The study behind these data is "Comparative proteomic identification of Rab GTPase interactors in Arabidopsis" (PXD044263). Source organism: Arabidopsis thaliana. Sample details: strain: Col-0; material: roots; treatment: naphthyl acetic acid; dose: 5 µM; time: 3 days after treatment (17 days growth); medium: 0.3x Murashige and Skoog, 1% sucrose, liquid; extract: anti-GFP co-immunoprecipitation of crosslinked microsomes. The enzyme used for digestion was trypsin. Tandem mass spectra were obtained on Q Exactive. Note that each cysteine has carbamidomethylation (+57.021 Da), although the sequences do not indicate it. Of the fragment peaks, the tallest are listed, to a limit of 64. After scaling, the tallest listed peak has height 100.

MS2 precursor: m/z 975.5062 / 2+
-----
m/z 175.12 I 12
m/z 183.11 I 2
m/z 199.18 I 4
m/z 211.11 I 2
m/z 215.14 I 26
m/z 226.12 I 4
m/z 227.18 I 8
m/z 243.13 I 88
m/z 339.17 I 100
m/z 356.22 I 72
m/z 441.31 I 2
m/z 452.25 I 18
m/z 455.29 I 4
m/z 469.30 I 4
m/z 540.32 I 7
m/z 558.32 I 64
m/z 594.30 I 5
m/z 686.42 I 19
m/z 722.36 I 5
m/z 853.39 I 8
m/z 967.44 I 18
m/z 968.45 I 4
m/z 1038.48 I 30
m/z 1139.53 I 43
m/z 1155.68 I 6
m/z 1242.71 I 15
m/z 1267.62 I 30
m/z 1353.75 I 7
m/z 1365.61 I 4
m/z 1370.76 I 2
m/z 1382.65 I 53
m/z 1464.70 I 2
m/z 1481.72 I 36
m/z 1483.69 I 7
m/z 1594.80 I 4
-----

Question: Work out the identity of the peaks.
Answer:
175.12 → y1+
594.30 → y5+
722.36 → y6+
853.39 → y7+
967.44 → y8+
1038.48 → y9+
1139.53 → y10+
1267.62 → y11+
1382.65 → y12+
1481.72 → y13+
1594.80 → y14+
243.13 → b2+
356.22 → b3+
469.30 → b4+
1365.61 → y12-NH3+
1464.70 → y13-NH3+
215.14 → a2+
441.31 → a4+
199.18 → internal-LL-CO
227.18 → internal-LL
455.29 → internal-ELLV

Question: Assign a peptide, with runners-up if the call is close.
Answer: LELLVDKTANMQGNTFR, probability 99%

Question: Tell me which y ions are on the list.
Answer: y1, y5, y6, y7, y8, y9, y10, y11, y12, y13 and y14.